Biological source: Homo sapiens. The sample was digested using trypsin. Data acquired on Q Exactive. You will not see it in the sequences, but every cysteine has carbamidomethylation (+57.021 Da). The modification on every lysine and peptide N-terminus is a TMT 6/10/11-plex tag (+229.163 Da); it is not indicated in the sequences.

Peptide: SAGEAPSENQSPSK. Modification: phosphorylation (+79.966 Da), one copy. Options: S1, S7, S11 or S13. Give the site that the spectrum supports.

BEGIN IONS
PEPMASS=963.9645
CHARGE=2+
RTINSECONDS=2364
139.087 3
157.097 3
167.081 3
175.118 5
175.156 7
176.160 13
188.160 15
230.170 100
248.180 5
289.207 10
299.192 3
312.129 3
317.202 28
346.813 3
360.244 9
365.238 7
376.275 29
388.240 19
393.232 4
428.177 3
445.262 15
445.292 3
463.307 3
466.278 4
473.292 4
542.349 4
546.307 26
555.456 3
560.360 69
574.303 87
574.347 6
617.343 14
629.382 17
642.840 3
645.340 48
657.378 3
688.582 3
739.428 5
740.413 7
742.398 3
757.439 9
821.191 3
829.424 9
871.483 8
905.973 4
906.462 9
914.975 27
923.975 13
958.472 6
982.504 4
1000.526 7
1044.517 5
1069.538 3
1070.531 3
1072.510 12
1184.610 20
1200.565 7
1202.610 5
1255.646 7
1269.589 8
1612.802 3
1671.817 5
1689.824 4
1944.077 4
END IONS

The evidence from y2 at 463.307 and y3 at 560.360 fits S11 and not S13. With the modification on S11 there is a fit to b7 at 829.424, b9 at 1072.510 and b10 at 1200.565; with it on S7 there is not. S11, not S1, is consistent with b1 at 317.202, b4 at 574.303 and b5 at 645.340. Assigned site S11: SAGEAPSENQS[+79.9663]PSK.

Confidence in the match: confident
Annotated peaks:
whole tag	230.17
a1	289.21
b1	317.20
a2	360.24
y1	376.28
b2	388.24
int PSEN	428.18
b3	445.26
y2	463.31
y3-H2O	542.35
a4	546.31
y3	560.36
b4	574.30
a5	617.34
y4-H3PO4	629.38
b5	645.34
b6	742.40
y5-H3PO4	757.44
b7	829.42
y6-H3PO4	871.48
precursor-H3PO4++	914.98
b8	958.47
y7-H3PO4	1000.53
a9	1044.52
b9	1072.51
y9-H3PO4	1184.61
b10	1200.57
y10-H3PO4	1255.65
b11-H3PO4	1269.59